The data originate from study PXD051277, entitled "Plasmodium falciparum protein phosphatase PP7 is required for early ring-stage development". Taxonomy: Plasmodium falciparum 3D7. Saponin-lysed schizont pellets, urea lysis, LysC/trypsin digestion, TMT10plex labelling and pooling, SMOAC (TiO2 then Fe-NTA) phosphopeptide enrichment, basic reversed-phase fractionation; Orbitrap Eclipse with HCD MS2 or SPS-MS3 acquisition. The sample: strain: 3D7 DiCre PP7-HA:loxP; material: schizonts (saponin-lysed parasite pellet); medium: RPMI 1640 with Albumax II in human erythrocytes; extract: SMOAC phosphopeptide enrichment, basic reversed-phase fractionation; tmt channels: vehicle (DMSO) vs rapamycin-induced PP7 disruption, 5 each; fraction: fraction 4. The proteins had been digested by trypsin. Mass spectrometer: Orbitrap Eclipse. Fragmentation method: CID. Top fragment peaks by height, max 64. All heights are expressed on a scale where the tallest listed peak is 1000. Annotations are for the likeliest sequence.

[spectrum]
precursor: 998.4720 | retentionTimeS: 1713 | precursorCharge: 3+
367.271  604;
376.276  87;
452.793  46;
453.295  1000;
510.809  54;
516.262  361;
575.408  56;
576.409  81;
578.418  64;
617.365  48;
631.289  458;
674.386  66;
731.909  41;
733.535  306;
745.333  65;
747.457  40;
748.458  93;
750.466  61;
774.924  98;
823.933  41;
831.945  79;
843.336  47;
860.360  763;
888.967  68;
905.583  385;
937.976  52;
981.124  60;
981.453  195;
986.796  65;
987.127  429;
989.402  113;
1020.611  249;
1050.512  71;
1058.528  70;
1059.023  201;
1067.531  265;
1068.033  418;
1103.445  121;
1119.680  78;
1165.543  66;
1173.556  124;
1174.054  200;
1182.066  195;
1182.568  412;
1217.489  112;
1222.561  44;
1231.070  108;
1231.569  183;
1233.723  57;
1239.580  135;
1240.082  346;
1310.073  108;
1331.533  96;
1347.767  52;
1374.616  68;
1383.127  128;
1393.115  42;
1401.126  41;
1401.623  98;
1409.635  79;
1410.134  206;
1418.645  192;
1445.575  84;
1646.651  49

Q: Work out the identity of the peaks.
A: 376.276 = y1+ +K(tmt); 733.535 = y2+ +K(tmt); 367.271 = y2++; 905.583 = y4+ +GD; 453.295 = y4++; 1020.611 = y5+ +D; 510.809 = y5++; 1119.680 = y6+ +V; 1233.723 = y7+ +N; 617.365 = y7++; 1347.767 = y8+ +N; 674.386 = y8++; 774.924 = y10++ +SN; 831.945 = y11++ +N; 888.967 = y12++ +N; 1067.531 = y15++ +ENN; 1182.066 = y17++ +ND; 1239.580 = y18++ +D; 516.262 = b3+ +(tmt)-GND; 631.289 = b4+ +D; 745.333 = b5+ +N; 860.360 = b6+ +D; 989.402 = b7+ +E; 1103.445 = b8+ +N; 1217.489 = b9+ +N; 1331.533 = b10+ +N; 1445.575 = b11+ +N; 1646.651 = b13+ +SN; 1058.528 = y15-H2O++; 1059.023 = y15-NH3++; 1173.556 = y17-NH3++; 1231.070 = y18-NH3++; 843.336 = b6-NH3+; 1068.033 = y15++ iso1; 1174.054 = y17-NH3++ iso1; 1182.568 = y17++ iso1; 1231.569 = y18-NH3++ iso1; 1240.082 = y18++ iso1

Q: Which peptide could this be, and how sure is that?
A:
#1 (tmt)-GNDDNDENNNNSNNNVDGDK(tmt)K(tmt) (firm, 99%)

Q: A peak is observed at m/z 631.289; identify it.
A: Ion b4+ is the peak at m/z 631.289: the first 4 residues (GNDD), charge 1+.

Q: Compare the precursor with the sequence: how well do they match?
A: A theoretical m/z of 998.4727 puts the error at -0.7 ppm.

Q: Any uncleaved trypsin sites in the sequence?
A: Yes; the enzyme missed 1, after K20.

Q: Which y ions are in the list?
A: y1, y2, y4, y5, y6, y7, y8, y10, y11, y12, y15, y17 and y18.